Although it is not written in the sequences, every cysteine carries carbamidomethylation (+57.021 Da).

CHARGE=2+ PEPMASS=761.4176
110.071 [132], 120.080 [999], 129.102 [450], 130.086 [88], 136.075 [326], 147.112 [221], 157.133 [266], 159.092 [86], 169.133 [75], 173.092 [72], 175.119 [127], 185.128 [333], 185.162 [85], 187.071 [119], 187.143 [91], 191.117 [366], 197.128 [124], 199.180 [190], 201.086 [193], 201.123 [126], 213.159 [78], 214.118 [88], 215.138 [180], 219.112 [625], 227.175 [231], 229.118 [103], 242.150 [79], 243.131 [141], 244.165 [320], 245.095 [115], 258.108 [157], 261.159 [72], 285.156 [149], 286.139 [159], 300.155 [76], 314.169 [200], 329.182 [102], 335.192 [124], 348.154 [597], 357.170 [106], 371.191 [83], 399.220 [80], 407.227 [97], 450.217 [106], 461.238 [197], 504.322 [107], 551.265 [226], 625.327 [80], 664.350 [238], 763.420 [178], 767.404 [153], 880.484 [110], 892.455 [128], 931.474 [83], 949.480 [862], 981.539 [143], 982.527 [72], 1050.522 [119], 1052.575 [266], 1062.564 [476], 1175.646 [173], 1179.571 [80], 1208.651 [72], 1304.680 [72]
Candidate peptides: {"IAEGVATIAAAFYPK": 0.99}
Modifications: none | Calculated mass: 1520.8239 Da | Intensity explained: 38% | Cleavages seen: 11 of 14 | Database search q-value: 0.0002 | Neutral mass: 1520.821 Da | Residues the ladder does not order: I1-A2, A11-F12
Ions assigned: 120.080 is imm(F), 129.102 is y1-H2O, 130.086 is y1-NH3, 136.075 is imm(Y), 147.112 is y1, 157.133 is a2, 185.128 is b2, 214.118 is internal AAA, 244.165 is y2, 258.108 is internal AEG, 286.139 is internal EGV, 314.169 is b3, 329.182 is internal GVAT, 371.191 is b4, 407.227 is y3, 625.327 is y5, 767.404 is y7, 880.484 is y8, 981.539 is y9, 1052.575 is y10, 1208.651 is y12

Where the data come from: The study tests how 312 therapeutic compounds affect the metaproteomes of six ex vivo cultured human gut microbiota, looking at functional redundancy and antimicrobial resistance proteins. This deposit holds two label-free runs from the drug-screen plates. Sample conditions: organism: human gut metagenome; material: feces (ex vivo cultured gut microbiota). The protein sample was treated with trypsin for digestion. The measurements used Orbitrap Exploris 480 as the mass spectrometer and HCD for fragmentation.